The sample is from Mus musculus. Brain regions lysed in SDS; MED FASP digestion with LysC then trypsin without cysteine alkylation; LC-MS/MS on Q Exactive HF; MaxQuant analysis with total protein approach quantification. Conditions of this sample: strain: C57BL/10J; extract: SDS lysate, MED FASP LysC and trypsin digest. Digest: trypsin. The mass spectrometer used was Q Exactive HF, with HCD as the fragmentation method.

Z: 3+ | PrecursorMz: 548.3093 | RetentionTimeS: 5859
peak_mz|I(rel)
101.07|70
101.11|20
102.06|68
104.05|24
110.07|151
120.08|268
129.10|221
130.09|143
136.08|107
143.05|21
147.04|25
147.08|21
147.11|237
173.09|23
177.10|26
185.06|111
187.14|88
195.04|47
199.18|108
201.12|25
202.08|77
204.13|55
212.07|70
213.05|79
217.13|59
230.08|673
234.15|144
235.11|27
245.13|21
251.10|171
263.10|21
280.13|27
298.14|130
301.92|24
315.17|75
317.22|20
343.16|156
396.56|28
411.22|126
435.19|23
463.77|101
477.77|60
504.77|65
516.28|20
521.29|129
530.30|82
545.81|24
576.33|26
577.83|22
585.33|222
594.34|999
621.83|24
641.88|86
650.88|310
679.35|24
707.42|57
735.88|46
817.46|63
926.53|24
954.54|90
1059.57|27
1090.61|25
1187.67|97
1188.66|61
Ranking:
#1 DNIIPFLRVFGHSK (90%)
PTMs: none | Formula: C77H119N21O19 | Calculated monoisotopic mass: 1641.8991 Da | Matched intensity: 65% | Bond coverage: 6 of 13 | Residues whose order the peaks leave open: D1-N2, F6-H12
Peak annotations:
* 101.11 = imm K
* 110.07 = imm H
* 120.08 = imm F
* 129.10 = y1-H2O
* 130.09 = y1-NH3
* 147.11 = y1
* 177.10 = y3-H2O++
* 202.08 = a2
* 212.07 = b2-H2O
* 213.05 = b2-NH3
* 217.13 = int. PF-CO
* 230.08 = b2
* 234.15 = y2
* 245.13 = int. PF
* 315.17 = a3
* 343.16 = b3
* 545.81 = y9++
* 585.33 = y10-H2O++
* 594.34 = y10++
* 641.88 = y11-H2O++
* 650.88 = y11++
* 707.42 = y12++
* 1090.61 = y9
* 1187.67 = y10